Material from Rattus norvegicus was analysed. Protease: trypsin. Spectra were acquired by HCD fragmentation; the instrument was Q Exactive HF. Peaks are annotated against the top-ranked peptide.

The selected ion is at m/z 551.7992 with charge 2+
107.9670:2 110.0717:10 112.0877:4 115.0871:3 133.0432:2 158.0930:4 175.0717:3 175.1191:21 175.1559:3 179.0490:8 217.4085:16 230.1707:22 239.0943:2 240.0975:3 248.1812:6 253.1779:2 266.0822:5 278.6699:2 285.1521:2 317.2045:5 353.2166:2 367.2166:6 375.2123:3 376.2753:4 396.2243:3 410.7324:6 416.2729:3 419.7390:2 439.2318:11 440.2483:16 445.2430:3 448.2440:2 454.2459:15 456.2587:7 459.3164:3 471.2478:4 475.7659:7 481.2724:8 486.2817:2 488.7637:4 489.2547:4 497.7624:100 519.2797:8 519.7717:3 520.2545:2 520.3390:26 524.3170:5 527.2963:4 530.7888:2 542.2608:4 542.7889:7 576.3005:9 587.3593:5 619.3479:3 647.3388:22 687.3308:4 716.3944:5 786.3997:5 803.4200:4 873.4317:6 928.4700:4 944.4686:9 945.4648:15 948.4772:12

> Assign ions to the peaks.
175.1191	y_1 +R
456.2587	y_4 +PPS
527.2963	y_5 +A
687.3308	y_6 +C[+57.0215]
786.3997	y_7 +V
317.2045	b_1 +[+229.1629]-S
416.2729	b_2 +V
576.3005	b_3 +C[+57.0215]
647.3388	b_4 +A
928.4700	b_7 +PPS
158.0930	y_1-NH3
439.2318	y_4-NH3
619.3479	a_4
542.7889	prec-H2O^2
112.0877	imm(R-NH3)
133.0432	imm(C(cam))
230.1707	cleaved tag

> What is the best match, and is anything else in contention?
[+229.1629]-SVC[+57.0215]APPSR (99%)

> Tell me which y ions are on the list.
y1, y4, y5, y6 and y7.

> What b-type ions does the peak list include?
b1, b2, b3, b4 and b7.

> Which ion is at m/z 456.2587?
The ion y_4 accounts for m/z 456.2587: the last 4 residues (PPSR), charge 1+.